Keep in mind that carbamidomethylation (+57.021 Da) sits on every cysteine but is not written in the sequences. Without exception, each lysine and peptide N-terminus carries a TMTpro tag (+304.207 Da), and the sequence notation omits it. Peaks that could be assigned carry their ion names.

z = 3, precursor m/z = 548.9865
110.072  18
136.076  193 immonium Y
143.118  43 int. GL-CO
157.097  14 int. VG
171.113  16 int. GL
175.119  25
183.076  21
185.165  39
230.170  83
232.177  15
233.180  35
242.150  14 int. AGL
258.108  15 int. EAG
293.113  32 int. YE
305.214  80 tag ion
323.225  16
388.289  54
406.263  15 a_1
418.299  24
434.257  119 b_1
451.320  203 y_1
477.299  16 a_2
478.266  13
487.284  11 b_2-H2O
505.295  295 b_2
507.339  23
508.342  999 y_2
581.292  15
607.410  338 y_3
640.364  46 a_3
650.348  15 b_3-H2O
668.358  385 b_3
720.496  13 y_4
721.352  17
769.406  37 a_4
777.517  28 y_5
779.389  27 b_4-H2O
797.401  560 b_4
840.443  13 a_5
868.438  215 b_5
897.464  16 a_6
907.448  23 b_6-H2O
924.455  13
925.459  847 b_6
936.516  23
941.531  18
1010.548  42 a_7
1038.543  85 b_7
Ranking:
1. EAYEAGLVGK [0.99]
Formula: C62[13C]14H123N13[15N]4O22
Intensity explained: 91%
Taxon: Python bivittatus

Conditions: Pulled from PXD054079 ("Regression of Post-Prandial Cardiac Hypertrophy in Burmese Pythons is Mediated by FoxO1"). Material from Python bivittatus was analysed. Sample conditions: material: heart ventricle tissue; mixed: pooled feeding timepoints (TMT multiplex). Peptides were produced with trypsin as the protease. The measurements were made on Q Exactive HF-X. The software merged each recognised isotope cluster into one peak at charge 1.